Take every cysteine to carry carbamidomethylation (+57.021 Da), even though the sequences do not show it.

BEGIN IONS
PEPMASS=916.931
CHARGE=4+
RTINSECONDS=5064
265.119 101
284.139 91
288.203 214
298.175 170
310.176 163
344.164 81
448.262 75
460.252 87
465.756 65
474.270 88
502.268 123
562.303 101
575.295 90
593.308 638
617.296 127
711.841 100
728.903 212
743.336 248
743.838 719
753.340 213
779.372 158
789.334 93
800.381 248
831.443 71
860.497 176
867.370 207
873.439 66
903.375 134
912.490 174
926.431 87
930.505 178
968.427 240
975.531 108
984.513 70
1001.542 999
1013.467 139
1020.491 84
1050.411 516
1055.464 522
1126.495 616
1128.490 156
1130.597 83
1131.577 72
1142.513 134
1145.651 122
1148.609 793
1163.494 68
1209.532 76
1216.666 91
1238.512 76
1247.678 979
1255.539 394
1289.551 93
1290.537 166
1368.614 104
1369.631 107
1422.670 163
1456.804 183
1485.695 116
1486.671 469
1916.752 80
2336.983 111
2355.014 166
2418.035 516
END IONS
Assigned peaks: 310.176: y2 +YK, 593.308: y4 +PW, 753.340: y5 +C, 867.370: y6 +N, 968.427: y7 +T, 1055.464: y8 +S, 1126.495: y9 +A, 1255.539: y10 +E, 1368.614: y11 +L, 2418.035: y21, 1209.532: y21²⁺, 562.303: b5, 831.443: b8 +PAT, 930.505: b9 +V, 465.756: b9²⁺, 1001.542: b10 +A, 1148.609: b11 +F, 1247.678: b12 +V, 575.295: y4-H2O, 1238.512: y10-NH3, 912.490: b9-H2O, 984.513: b10-NH3, 1130.597: b11-H2O, 1131.577: b11-NH3, 284.139: int. PW, 298.175: int. PIS, 502.268: int. PISGF, 617.296: int. PISGFN[+0.9840]
Proposed peptides:
1. KVGYNPATVAFVPISGFN[+0.9840]GDNM[+15.9949]LEASTNCPWYK - 80%
2. KVGYNPATVAFVPISGFNGDN[+0.9840]M[+15.9949]LEASTNCPWYK - 15%
The doubt is over which residue is modified.
From protein: Elongation factor 1-alpha (TEF, Q09069)
Protein positions: 179-211

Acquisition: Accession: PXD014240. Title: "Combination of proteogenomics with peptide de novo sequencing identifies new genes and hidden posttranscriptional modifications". The sample derives from Sordaria macrospora. Sample details: strain: R19027 (wild type); genotype: wild type; genome: PRJNA391581; material: mycelium; time: 7 days; medium: BMM liquid medium; method: trypsin digestion, pH 8. Cleavage enzyme: trypsin.